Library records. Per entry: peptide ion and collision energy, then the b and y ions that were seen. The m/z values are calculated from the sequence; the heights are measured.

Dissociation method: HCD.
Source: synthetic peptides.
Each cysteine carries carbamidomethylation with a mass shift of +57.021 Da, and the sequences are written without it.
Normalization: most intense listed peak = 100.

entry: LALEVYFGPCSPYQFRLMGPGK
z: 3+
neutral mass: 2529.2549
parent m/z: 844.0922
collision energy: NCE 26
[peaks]
147.113 = 3% <y1>
185.128 = 18% <b2>
298.213 = 8% <b3>
301.187 = 4% <y3>
358.208 = 5% <y4>
427.255 = 16% <b4>
489.249 = 4% <y5>
526.324 = 8% <b5>
689.387 = 4% <b6>
819.400 = 42% <y14^2>
836.455 = 4% <b7>
847.911 = 84% <y15^2>
921.445 = 65% <y16^2>
1002.977 = 100% <y17^2>
1052.511 = 35% <y18^2>
1117.032 = 21% <y19^2>
1173.574 = 9% <y20^2>
1209.093 = 3% <y21^2>
1293.677 = 9% <y11>
1380.709 = 3% <y12>
//

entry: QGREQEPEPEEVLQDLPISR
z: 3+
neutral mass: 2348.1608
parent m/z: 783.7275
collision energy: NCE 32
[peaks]
175.119 = 13% <y1>
236.648 = 6% <y4^2>
262.151 = 9% <y2>
375.235 = 3% <y3>
413.196 = 4% <b7^2>
472.288 = 67% <y4>
477.717 = 8% <b8^2>
585.372 = 77% <y5>
590.765 = 13% <b10^2>
599.290 = 6% <b5>
655.286 = 33% <b11^2>
698.378 = 10% <y12^2>
700.399 = 59% <y6>
704.821 = 6% <b12^2>
728.332 = 46% <b6>
811.425 = 15% <y14^2>
825.385 = 6% <b7>
828.457 = 76% <y7>
941.541 = 75% <y8>
954.428 = 100% <b8>
1040.610 = 23% <y9>
1082.548 = 3% <y18^2>
1169.652 = 17% <y10>
1180.523 = 8% <b10>
1298.695 = 7% <y11>
1309.566 = 18% <b11>
1395.748 = 19% <y12>
1408.634 = 6% <b12>
1521.718 = 3% <b13>
//

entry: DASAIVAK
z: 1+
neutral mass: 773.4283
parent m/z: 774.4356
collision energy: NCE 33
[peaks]
147.113 = 9% <y1>
187.071 = 5% <b2>
218.150 = 23% <y2>
274.103 = 17% <b3>
317.218 = 47% <y3>
345.140 = 100% <b4>
430.302 = 19% <y4>
458.225 = 78% <b5>
557.293 = 20% <b6>
588.372 = 6% <y6>
//

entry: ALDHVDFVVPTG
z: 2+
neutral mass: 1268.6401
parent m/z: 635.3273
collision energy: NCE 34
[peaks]
177.087 = 14% <y2>
274.140 = 100% <y3>
373.208 = 4% <y4>
437.214 = 13% <b4>
536.283 = 16% <b5>
651.310 = 18% <b6>
798.378 = 33% <b7>
897.446 = 38% <b8>
996.515 = 13% <b9>
//

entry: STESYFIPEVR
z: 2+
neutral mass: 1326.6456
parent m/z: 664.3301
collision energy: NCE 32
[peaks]
175.119 = 10% <y1>
189.087 = 21% <b2>
274.187 = 30% <y2>
318.130 = 7% <b3>
403.230 = 2% <y3>
405.162 = 6% <b4>
500.283 = 100% <y4>
568.225 = 2% <b5>
613.367 = 36% <y5>
760.435 = 70% <y6>
923.499 = 26% <y7>
1010.531 = 35% <y8>
1139.573 = 14% <y9>
//

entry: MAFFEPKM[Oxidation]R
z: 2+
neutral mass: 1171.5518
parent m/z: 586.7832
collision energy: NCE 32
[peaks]
175.119 = 15% <y1>
203.085 = 72% <b2>
274.155 = 8% <y4^2>
322.154 = 5% <y2>
338.676 = 2% <y5^2>
350.153 = 48% <b3>
412.210 = 21% <y6^2>
450.249 = 3% <y3>
485.744 = 55% <y7^2>
497.222 = 3% <b4>
521.263 = 30% <y8^2>
547.302 = 100% <y4>
626.264 = 2% <b5>
676.345 = 46% <y5>
823.413 = 52% <y6>
970.482 = 26% <y7>
1041.519 = 11% <y8>
//

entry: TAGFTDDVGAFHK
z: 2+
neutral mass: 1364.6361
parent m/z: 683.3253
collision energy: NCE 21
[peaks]
147.113 = 6% <y1>
173.092 = 19% <b2>
230.114 = 14% <b3>
284.172 = 8% <y2>
377.182 = 14% <b4>
431.240 = 7% <y3>
478.230 = 5% <b5>
495.238 = 4% <y9^2>
502.277 = 3% <y4>
559.299 = 15% <y5>
568.772 = 11% <y10^2>
593.257 = 5% <b6>
597.283 = 100% <y11^2>
610.273 = 2% <b12^2>
632.801 = 18% <y12^2>
658.367 = 12% <y6>
708.284 = 9% <b7>
773.394 = 9% <y7>
807.352 = 4% <b8>
888.421 = 16% <y8>
935.411 = 2% <b10>
989.469 = 37% <y9>
1082.479 = 2% <b11>
1136.537 = 4% <y10>
1193.559 = 18% <y11>
1219.538 = 5% <b12>
//

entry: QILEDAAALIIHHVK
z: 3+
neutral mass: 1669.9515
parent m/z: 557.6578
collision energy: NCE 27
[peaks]
147.113 = 8% <y1>
242.150 = 13% <b2>
246.181 = 6% <y2>
317.195 = 4% <y5^2>
355.234 = 2% <b3>
373.737 = 9% <y6^2>
383.240 = 12% <y3>
430.279 = 8% <y7^2>
465.798 = 12% <y8^2>
501.316 = 9% <y9^2>
520.299 = 24% <y4>
536.835 = 22% <y10^2>
594.348 = 75% <y11^2>
633.383 = 37% <y5>
658.870 = 91% <y12^2>
670.341 = 9% <b6>
715.412 = 100% <y13^2>
741.378 = 44% <b7>
746.467 = 36% <y6>
771.954 = 4% <y14^2>
812.415 = 5% <b8>
859.551 = 16% <y7>
930.588 = 13% <y8>
1187.690 = 2% <y11>
//